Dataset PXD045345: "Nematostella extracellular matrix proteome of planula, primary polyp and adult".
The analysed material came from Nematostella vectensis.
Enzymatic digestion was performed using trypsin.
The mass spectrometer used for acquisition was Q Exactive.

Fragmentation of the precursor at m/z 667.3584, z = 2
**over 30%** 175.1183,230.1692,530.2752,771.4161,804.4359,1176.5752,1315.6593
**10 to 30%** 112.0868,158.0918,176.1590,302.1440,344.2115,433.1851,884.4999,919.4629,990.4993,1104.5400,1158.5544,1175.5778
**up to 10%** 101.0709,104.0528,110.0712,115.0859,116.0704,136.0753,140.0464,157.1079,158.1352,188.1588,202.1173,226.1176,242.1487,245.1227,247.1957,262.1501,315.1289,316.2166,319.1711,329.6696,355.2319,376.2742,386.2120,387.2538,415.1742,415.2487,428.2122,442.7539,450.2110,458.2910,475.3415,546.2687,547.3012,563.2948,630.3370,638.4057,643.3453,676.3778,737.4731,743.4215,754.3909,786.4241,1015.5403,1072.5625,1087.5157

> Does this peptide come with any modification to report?
Yes: a TMT 6/10/11-plex tag on the N-terminus.

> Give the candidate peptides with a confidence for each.
[TMT6plex]-NADQIIMGSR
Probability: 99%
Also possible: n/a

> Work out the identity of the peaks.
804.4359  y7
771.4161  b5
530.2752  b3
230.1692  cleaved tag
175.1183  y1
884.4999  b6
344.2115  b1
990.4993  y9
158.0918  y1-NH3
302.1440  y3-NH3
433.1851  y4-NH3
112.0868  imm R-NH3
919.4629  y8
450.2110  y4
743.4215  a5
415.2487  b2
319.1711  y3
316.2166  a1
104.0528  imm M
1015.5403  b7
563.2948  y5
387.2538  a2
245.1227  y2-NH3
676.3778  y6
786.4241  y7-H2O
1072.5625  b8
262.1501  y2
546.2687  y5-NH3
315.1289  ADQ internal
428.2122  ADQI internal
754.3909  b5-NH3
101.0709  imm Q
242.1487  QI internal
355.2319  QII internal
157.1079  y1-H2O

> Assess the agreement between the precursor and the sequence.
0.0 ppm, based on a calculated m/z of 667.3584.

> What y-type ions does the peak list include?
y1, y2, y3, y4, y5, y6, y7, y8 and y9.